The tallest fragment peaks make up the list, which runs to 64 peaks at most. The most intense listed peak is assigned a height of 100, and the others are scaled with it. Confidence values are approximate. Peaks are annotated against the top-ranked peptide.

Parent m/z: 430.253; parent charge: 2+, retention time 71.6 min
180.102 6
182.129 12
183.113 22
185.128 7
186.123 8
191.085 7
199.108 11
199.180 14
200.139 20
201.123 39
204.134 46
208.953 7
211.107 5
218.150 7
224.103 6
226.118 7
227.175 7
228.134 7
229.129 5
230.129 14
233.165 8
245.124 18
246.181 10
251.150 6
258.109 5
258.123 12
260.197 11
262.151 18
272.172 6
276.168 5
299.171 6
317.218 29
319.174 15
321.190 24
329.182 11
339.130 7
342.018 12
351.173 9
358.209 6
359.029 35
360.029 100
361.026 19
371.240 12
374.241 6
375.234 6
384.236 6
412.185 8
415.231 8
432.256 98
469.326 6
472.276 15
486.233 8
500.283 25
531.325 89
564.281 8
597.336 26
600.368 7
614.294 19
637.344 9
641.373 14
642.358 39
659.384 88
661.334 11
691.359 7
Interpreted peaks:
- 262.15: y2 +SR
- 375.23: y3 +L
- 432.26: y4 +G
- 531.33: y5 +V
- 659.38: y6 +Q
- 201.12: b2 +SL
- 329.18: b3 +Q
- 245.12: y2-NH3
- 358.21: y3-NH3
- 415.23: y4-NH3
- 641.37: y6-H2O
- 642.36: y6-NH3
- 321.19: y6-H2O^2
- 183.11: b2-H2O
- 200.14: QV-CO internal
- 228.13: QV internal
Call: SLQVGLSR (confidence 0.99)
Mods: none
Calculated mass: 858.4923 Da
Intensity explained: 44%
Taxon: Chlorobaculum tepidum
Neutral mass: 858.491 Da

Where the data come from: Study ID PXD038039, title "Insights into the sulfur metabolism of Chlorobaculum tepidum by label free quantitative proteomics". Sample origin: Chlorobaculum tepidum TLS. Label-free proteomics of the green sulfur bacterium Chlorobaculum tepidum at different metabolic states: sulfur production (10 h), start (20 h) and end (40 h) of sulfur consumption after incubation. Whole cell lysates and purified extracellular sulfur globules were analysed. The sample: material: whole cell lysate; time: 40 hours post incubation. The proteins were cleaved with trypsin. Fragmented by HCD.